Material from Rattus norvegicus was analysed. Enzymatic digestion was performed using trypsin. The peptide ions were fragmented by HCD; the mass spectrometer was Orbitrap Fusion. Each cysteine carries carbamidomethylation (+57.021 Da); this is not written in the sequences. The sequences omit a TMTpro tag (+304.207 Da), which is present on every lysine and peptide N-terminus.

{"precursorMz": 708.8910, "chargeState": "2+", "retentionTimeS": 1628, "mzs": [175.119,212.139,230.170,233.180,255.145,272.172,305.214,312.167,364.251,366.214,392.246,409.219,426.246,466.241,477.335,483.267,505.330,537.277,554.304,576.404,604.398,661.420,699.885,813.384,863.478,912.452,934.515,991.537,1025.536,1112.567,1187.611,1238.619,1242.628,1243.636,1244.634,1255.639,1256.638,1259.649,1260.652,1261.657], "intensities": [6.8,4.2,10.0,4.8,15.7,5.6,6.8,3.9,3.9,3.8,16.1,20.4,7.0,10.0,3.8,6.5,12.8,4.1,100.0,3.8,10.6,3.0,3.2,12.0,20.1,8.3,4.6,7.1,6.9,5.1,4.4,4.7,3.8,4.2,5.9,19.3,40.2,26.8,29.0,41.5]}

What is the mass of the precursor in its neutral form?
1415.767 Da, the result of (m/z minus 1.00728) times 2.

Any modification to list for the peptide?
Negative.

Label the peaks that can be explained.
y1+ +R (175.119); y2+ +P (272.172); y4+ +PG (426.246); y5+ +G (483.267); y6+ +A (554.304); y9+ +GSD (813.384); y10+ +V (912.452); y11+ +L (1025.536); b1+ +S (392.246); b2+ +L (505.330); b3+ +V (604.398); b4+ +G (661.420); b6+ +SD (863.478); b7+ +A (934.515); b8+ +G (991.537); y2-NH3+ (255.145); y3-NH3+ (312.167); y4-NH3+ (409.219); y5-NH3+ (466.241); y6-NH3+ (537.277); a1+ (364.251); a2+ (477.335); a3+ (576.404); precursor-H2O++ (699.885); intact tag (305.214)

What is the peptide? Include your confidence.
SLVGSDAGPGPR - 99%

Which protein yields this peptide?
Complement C1q tumor necrosis factor-related protein 4 (C1qtnf4, A6HN85), residues 184 to 195.

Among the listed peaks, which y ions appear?
y1, y2, y4, y5, y6, y9, y10 and y11.

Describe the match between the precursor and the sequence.
The theoretical value, m/z 708.8919, yields a relative error of -1.3 ppm.

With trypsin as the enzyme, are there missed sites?
The peptide contains none.